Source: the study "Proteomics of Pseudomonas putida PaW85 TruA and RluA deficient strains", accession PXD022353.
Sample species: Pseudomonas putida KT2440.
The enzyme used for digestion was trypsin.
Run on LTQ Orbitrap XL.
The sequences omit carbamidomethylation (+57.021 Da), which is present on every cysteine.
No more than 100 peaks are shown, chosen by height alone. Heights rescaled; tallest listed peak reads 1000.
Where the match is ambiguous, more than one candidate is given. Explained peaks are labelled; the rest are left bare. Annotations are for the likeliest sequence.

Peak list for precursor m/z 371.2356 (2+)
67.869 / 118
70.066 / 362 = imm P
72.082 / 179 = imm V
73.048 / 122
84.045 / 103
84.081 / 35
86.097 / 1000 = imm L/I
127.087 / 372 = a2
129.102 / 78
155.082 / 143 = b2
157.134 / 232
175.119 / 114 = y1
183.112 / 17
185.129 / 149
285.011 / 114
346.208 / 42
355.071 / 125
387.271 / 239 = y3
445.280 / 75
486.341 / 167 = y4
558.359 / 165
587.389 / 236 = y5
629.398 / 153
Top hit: GPTVLVR (98%)
Mass error: +2.9 ppm
Cleavages seen: 4 of 6
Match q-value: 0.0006
Observed mass: 740.457 Da
Residues whose order the peaks leave open: G1-P2, L5-V6